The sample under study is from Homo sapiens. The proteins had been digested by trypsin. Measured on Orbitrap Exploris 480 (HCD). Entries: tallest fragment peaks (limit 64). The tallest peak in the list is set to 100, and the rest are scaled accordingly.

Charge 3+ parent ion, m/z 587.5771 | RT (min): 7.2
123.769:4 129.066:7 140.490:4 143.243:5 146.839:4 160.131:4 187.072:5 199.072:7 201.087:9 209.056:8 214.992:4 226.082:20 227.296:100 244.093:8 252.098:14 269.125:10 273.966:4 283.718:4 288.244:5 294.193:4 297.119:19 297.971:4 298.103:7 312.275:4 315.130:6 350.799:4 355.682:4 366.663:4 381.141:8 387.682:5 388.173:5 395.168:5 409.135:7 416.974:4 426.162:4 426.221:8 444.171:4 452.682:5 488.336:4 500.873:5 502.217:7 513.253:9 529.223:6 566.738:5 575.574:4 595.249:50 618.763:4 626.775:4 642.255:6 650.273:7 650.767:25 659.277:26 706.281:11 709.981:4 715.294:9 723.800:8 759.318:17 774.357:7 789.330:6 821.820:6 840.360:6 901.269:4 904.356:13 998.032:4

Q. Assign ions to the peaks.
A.
mz,ion
187.072,internal GE
201.087,internal AE
226.082,b2-H2O
244.093,b2
297.119,b3-H2O
298.103,b3-NH3
315.130,b3
395.168,y6++
426.162,b4-H2O
426.221,y3
444.171,b4
452.682,y7++
502.217,y8++
513.253,y4
566.738,y9++
595.249,y10++
650.273,y11-H2O++
650.767,y11-NH3++
659.277,y11++
723.800,y12++
759.318,y13++
789.330,y6
840.360,y7-CH4SO
904.356,y7

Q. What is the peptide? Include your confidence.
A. ENAEQGEVDM(+15.99)ESHRN, probability 99%